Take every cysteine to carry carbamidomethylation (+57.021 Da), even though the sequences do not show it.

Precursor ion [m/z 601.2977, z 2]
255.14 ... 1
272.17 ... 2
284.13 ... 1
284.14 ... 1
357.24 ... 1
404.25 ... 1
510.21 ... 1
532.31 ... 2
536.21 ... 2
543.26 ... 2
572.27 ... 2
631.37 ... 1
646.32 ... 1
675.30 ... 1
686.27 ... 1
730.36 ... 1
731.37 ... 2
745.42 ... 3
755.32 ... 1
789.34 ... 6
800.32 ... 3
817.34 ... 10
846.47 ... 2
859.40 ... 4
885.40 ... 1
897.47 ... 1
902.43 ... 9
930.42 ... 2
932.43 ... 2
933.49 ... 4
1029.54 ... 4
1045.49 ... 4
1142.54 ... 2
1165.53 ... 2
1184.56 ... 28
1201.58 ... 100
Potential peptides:
* RWEACNIPR (high, 90%)
Modified residues: only the fixed ones | Formula: C51H80N18O14S | Monoisotopic mass: 1200.5822 Da | Explained intensity: 68% | Backbone bonds with an ion: 6 of 8 | From protein: Plasminogen (LOC113120498, A0A6P6RM09) | Residues: 260-268 | Measured neutral mass: 1200.581 Da
Fragment ions:
255.14 ... 1 (y2-NH3)
272.17 ... 2 (y2)
284.13 ... 1 (?)
284.14 ... 1 (?)
357.24 ... 1 (?)
404.25 ... 1 (?)
510.21 ... 1 (?)
532.31 ... 2 (?)
536.21 ... 2 (?)
543.26 ... 2 (b4)
572.27 ... 2 (?)
631.37 ... 1 (?)
646.32 ... 1 (?)
675.30 ... 1 (?)
686.27 ... 1 (b5-NH3)
730.36 ... 1 (y6)
731.37 ... 2 (?)
745.42 ... 3 (?)
755.32 ... 1 (?)
789.34 ... 6 (a6)
800.32 ... 3 (b6-NH3)
817.34 ... 10 (b6)
846.47 ... 2 (?)
859.40 ... 4 (y7)
885.40 ... 1 (?)
897.47 ... 1 (?)
902.43 ... 9 (a7)
930.42 ... 2 (b7)
932.43 ... 2 (?)
933.49 ... 4 (?)
1029.54 ... 4 (?)
1045.49 ... 4 (y8)
1142.54 ... 2 (?)
1165.53 ... 2 (?)
1184.56 ... 28 (?)
1201.58 ... 100 (parent)

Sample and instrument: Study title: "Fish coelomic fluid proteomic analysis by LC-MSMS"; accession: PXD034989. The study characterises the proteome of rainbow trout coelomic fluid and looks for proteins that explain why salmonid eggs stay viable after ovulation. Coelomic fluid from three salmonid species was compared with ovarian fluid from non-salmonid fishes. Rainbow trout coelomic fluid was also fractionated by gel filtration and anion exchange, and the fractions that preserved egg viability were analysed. Digestion of the proteins employed trypsin. Instrument | timsTOF Pro.